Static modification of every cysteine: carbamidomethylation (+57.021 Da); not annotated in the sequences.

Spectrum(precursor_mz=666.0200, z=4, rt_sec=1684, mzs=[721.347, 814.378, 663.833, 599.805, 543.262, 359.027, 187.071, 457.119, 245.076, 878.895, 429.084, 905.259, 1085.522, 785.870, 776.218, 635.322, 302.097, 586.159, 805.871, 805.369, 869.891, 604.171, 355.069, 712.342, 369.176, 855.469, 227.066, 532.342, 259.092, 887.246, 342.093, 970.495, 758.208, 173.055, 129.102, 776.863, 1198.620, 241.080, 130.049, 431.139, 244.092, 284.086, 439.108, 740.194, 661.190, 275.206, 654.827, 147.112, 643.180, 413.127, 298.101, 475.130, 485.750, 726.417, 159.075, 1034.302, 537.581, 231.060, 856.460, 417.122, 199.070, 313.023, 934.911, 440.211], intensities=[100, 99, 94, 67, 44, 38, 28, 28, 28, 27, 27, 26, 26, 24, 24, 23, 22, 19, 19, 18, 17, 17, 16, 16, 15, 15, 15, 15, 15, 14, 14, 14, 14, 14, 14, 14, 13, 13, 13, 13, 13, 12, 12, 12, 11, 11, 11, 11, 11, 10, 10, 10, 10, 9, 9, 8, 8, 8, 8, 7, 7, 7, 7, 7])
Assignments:
ion	m/z
y1	147.112
y2	275.206
y5	532.342
y7	726.417
y8	855.469
y9	970.495
y9²⁺	485.750
y10	1085.522
y10²⁺	543.262
y11²⁺	599.805
y12²⁺	635.322
y13²⁺	663.833
y14²⁺	721.347
y15²⁺	785.870
y16²⁺	814.378
y17²⁺	878.895
b2	245.076
b4	475.130
b5	604.171
b6	661.190
b7	776.218
b8	905.259
b9	1034.302
y1-H2O	129.102
y13-H2O²⁺	654.827
y14-H2O²⁺	712.342
y15-H2O²⁺	776.863
y16-H2O²⁺	805.369
y16-NH3²⁺	805.871
y17-H2O²⁺	869.891
y18-NH3²⁺	934.911
b2-H2O	227.066
b3-H2O	342.093
b4-H2O	457.119
b5-H2O	586.159
b6-H2O	643.180
b7-H2O	758.208
b8-H2O	887.246
internal EG-CO	159.075
internal GD	173.055
internal EG	187.071
internal DD	231.060
internal EE-H2O	241.080
internal DGA	244.092
internal EE	259.092
internal DEG-H2O	284.086
internal DEG	302.097
internal DDEG	417.122
internal EGDE	431.139
Likeliest peptide: EDDDEGDEEGEDGALDDEGHSGIKK
Confidence: secure, 99%
PTMs: none; Theoretical neutral mass: 2660.0482 Da; Explained intensity: 84%; Bonds covered: 19 of 24; Residues the ladder does not order: E1-D2, G19-H20, S21-I23

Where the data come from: The biological source of the sample is Homo sapiens. The technique used to fragment the peptides was HCD.